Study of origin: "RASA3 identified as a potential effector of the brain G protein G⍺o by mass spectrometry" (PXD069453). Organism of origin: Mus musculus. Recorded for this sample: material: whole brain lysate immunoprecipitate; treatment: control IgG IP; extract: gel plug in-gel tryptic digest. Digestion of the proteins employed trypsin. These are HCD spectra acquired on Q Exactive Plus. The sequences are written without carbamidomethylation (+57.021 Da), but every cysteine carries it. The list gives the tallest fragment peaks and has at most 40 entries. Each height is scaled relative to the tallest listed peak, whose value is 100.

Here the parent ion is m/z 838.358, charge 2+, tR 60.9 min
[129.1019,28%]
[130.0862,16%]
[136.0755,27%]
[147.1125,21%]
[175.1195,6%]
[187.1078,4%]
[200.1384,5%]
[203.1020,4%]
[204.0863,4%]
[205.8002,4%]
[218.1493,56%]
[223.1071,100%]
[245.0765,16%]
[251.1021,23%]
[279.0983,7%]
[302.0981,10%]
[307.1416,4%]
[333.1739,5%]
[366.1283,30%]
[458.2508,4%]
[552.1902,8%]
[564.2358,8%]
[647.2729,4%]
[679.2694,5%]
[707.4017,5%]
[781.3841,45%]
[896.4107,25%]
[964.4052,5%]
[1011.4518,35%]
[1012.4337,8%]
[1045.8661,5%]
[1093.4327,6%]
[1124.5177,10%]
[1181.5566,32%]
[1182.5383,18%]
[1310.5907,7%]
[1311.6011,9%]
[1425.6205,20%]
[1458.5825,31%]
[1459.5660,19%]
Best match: SYDEGLDDYREDAK - confident
Modifications: none
Monoisotopic mass: 1674.7009 Da
Explained intensity: 84%
Bonds covered: 10 of 13
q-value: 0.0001
Source protein: Rho GTPase-activating protein 21 (Arhgap21, Q6DFV3)
Taxon: Mus musculus
Observed mass: 1674.701 Da
Annotated peaks: a2 223.1071; y2 218.1493; y6 781.3841; y8 1011.4518; y10 1181.5566; b12 1458.5825; b3 366.1283; y1-H2O 129.1019; immonium Y 136.0755; y7 896.4107; b2 251.1021; y1 147.1125; y12 1425.6205; y1-NH3 130.0862; internal-DE 245.0765; internal-DEG 302.0981; y9 1124.5177; y11 13C 1311.6011; b5 552.1902; y11 1310.5907; internal-YD 279.0983; y3 333.1739; y2-H2O 200.1384; b6-H2O 647.2729